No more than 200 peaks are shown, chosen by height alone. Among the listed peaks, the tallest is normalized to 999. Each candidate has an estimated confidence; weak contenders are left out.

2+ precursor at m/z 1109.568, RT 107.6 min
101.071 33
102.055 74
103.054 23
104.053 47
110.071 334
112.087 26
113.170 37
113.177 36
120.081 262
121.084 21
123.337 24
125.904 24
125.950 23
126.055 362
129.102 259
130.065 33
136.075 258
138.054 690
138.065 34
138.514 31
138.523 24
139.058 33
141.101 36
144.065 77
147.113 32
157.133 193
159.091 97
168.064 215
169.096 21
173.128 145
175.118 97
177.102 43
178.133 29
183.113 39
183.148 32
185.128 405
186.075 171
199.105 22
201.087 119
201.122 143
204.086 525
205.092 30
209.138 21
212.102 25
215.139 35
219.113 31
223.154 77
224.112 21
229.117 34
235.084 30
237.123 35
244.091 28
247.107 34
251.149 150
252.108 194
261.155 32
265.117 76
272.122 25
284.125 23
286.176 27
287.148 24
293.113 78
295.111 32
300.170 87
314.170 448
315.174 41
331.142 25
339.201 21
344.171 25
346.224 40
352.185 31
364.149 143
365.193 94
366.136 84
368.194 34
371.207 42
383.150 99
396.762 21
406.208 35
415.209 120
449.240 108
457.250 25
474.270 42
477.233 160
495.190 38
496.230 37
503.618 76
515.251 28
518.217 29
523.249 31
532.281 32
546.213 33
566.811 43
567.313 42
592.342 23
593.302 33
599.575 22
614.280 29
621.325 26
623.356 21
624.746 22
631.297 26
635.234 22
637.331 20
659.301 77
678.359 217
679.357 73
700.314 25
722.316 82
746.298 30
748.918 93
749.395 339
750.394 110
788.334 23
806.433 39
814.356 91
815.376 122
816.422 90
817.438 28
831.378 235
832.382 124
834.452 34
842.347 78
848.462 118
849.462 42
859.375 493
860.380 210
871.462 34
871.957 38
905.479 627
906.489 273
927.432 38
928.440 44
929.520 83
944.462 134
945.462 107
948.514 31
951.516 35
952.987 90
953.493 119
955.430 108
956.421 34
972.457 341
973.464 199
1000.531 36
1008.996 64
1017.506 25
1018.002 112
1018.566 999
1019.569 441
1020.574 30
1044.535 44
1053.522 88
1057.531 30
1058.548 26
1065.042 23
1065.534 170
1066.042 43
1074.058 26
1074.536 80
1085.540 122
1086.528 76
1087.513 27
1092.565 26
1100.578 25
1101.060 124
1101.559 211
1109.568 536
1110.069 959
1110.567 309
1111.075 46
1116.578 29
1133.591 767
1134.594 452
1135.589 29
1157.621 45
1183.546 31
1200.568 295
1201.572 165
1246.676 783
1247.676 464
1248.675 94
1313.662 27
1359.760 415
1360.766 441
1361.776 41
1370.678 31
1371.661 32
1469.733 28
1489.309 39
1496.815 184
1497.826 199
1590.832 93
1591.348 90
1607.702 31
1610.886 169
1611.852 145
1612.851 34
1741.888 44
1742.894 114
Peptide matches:
1) IAEYMNHLIDIGVAGFRLDA	uncertain
2) IAEYMNHLIDIGVAGFRIDA	uncertain
Leucine and isoleucine cannot be told apart here.
Observed mass: 2217.121 Da
Assigned peaks under the best match:
  1018.566 y(10)
  1110.069 parent++ isotope
  1246.676 y(12)
  1133.591 y(11)
  905.479 y(9)
  1109.568 parent++
  859.375 b(7)
  1247.676 y(12) isotope
  1134.594 y(11) isotope
  314.170 b(3)
  1360.766 y(13) isotope
  1019.569 y(10) isotope
  1359.760 y(13)
  185.128 b(2)
  972.457 b(8)
  749.395 y(7)
  110.071 imm H
  1110.567 parent++ 2nd isotope
  1200.568 b(10)
  906.489 y(9) isotope
  120.081 imm F
  136.075 imm Y
  831.378 a(7)
  678.359 y(6)
  1101.559 parent-NH3++ isotope
  860.380 b(7) isotope
  973.464 b(8) isotope
  1497.826 y(14) isotope
  252.108 NH internal
  157.133 a(2)
  1496.815 y(14)
  1201.572 b(10) isotope
  477.233 b(4)
  251.149 HL internal
  364.149 AEY internal
  201.122 ID-CO internal
  944.462 a(8)
  1101.060 parent-NH3++
  832.382 a(7) isotope
  1085.540 b(9)
  201.087 AE internal
  953.493 y(17)++ isotope
  848.462 y(8)
  750.394 y(7) isotope
  449.240 a(4)
  955.430 b(8)-NH3
  945.462 a(8) isotope
  383.150 MNH internal
  1248.675 y(12) 2nd isotope
  365.193 NHL internal
  748.918 y(14)++
  952.987 y(17)++
  722.316 b(6)
  842.347 b(7)-NH3
  293.113 EY internal
  223.154 HL-CO internal
  265.117 EY-CO internal
  102.055 imm E
  679.357 y(6) isotope
  1008.996 y(18)-NH3++
  104.053 imm M
  1111.075 parent++ 3rd isotope
  1741.888 y(16)
  849.462 y(8) isotope
  474.270 y(4)
  315.174 b(3) isotope
  1361.776 y(13) 2nd isotope
  871.957 y(16)++ isotope
  495.190 AEYM internal
  496.230 MNHL internal
  229.117 ID internal
  871.462 y(16)++
  546.213 YMNH internal
  295.111 YM internal
  1183.546 b(10)-NH3
  1370.678 b(12)
  1020.574 y(10) 2nd isotope
  1135.589 y(11) 2nd isotope
  1469.733 b(13)
  1313.662 b(11)
  286.176 a(3)
  112.087 imm R-NH3
  1017.506 y(18)++
  1065.042 b(19)++
  224.112 NH-CO internal
  121.084 imm F isotope

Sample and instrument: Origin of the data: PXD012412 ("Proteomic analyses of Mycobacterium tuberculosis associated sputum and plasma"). The study covers Mycobacterium tuberculosis and Homo sapiens. Sample conditions: extract: FASP tryptic digest. Digestion protease: trypsin. The peptide ions were fragmented by HCD; the mass spectrometer was Q Exactive.